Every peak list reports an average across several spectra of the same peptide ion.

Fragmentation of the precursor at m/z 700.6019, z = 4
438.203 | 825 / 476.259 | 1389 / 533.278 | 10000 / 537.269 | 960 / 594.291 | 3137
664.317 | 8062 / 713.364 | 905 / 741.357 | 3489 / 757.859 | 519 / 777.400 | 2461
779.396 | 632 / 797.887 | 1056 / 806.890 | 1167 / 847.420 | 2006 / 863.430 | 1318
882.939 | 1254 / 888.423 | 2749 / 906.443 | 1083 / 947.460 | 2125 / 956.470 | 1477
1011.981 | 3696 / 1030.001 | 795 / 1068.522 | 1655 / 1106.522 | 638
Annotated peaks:
438.203,b5
476.259,y4
533.278,y5
537.269,b6
594.291,b7
664.317,y6
713.364,a8
741.357,b8
777.400,y7
797.887,b15++
806.890,y15++
847.420,b16++
863.430,y16++
882.939,b17++
888.423,b9
906.443,y8
947.460,b18++
956.470,y17++
1011.981,b19++
1030.001,y18++
1068.522,b20++
1106.522,y10
Likeliest peptide: HAAGTVGFFWLVNHGVAEELMGGMLR
Probability correct: 99%
PTMs: none | Monoisotopic mass: 2798.3785 Da | Matched intensity: 98% | Stretches of unproven order: H1-T5, V12-G15, G23-R26

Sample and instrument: The material is from Zea mays. Precursor fragmentation: CID.